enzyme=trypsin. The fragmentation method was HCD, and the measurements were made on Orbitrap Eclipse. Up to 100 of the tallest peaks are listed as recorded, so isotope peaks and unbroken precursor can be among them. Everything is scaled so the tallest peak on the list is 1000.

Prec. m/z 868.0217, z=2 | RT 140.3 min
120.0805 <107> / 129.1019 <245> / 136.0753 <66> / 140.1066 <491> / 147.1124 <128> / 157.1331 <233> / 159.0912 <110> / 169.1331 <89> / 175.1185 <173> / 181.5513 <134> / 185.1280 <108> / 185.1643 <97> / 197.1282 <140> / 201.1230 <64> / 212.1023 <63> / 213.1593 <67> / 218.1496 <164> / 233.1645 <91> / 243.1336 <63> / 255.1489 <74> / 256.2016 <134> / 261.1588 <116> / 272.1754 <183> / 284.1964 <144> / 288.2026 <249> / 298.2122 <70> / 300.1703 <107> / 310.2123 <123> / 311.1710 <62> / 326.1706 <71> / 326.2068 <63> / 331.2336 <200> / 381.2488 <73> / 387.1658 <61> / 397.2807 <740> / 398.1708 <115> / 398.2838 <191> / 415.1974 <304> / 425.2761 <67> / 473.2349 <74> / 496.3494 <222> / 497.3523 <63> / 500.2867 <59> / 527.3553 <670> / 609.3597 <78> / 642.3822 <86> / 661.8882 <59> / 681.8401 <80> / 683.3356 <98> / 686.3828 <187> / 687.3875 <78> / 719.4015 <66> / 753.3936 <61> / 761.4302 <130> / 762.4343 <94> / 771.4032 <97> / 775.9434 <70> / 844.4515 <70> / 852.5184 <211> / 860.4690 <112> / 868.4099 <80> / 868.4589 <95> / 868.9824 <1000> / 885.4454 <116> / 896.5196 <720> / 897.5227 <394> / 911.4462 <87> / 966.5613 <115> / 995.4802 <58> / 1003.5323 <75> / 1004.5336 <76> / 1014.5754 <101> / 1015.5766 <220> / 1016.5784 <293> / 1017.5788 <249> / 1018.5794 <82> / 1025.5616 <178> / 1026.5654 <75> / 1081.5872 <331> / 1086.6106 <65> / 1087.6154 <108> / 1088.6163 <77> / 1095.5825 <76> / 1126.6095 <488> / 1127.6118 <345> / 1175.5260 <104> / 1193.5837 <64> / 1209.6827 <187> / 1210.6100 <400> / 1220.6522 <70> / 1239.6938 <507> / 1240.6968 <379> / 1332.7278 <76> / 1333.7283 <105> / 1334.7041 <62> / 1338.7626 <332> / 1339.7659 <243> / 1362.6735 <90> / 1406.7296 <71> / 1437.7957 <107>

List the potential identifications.
VIK[Propionyl]VITEPIPVSDLR [highly likely, 90%]

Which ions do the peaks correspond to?
175.1185 y1+
288.2026 y2+
686.3828 y6+
896.5196 y8+
1025.5616 y9+
1126.6095 y10+
1239.6938 y11+
1338.7626 y12+
213.1593 b2+
397.2807 b3+
496.3494 b4+
473.2349 y4-NH3+
185.1643 a2+
310.2123 internal-IPV
398.2838 b3+ isotope
497.3523 b4+ isotope
687.3875 y6+ isotope
897.5227 y8+ isotope
1026.5654 y9+ isotope
1127.6118 y10+ isotope
1240.6968 y11+ isotope
1339.7659 y12+ isotope

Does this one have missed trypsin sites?
No.

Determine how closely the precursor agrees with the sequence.
-0.2 ppm, based on a calculated m/z of 868.0218.

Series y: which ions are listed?
y1, y2, y6, y8, y9, y10, y11 and y12.